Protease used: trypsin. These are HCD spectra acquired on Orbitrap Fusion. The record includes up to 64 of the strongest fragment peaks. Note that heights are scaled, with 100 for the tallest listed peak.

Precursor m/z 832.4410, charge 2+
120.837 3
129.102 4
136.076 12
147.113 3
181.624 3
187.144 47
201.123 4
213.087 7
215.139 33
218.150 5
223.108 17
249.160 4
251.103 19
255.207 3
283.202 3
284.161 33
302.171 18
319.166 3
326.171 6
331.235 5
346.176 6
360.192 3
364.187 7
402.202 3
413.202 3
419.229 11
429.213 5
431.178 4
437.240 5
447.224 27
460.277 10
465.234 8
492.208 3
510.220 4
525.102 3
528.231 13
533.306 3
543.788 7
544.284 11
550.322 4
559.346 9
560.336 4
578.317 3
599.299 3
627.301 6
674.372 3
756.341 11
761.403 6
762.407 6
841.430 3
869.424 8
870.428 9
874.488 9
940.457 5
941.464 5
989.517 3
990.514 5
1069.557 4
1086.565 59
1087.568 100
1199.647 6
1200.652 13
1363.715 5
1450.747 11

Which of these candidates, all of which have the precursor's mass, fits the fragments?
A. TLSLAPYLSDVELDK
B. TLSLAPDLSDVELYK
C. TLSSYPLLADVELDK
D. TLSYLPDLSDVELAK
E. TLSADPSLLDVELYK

Which one? D, TLSYLPDLSDVELAK.

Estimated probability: 99%
Ions assigned:
- y1+, 147.113
- y2+, 218.150
- y3+, 331.235
- y4+, 460.277
- y5+, 559.346
- y6+, 674.372
- y7+, 761.403
- y8+, 874.488
- y9+, 989.517
- y10+, 1086.565
- y10++, 543.788
- y11+, 1199.647
- b2+, 215.139
- b3+, 302.171
- b4+, 465.234
- b5+, 578.317
- b9+, 990.514
- y1-H2O+, 129.102
- y2-NH3+, 201.123
- b3-H2O+, 284.161
- b4-H2O+, 447.224
- a2+, 187.144
- a4+, 437.240
- a5+, 550.322
- internal PD, 213.087
- internal SY-CO, 223.108
- internal SY, 251.103
- internal LPD, 326.171
- internal LSY-H2O, 346.176
- internal LSY, 364.187
- internal PDLS, 413.202
- internal DLSD, 431.178
- internal PDLSD, 528.231
- internal PDLSDV, 627.301
- Imm-Y, 136.076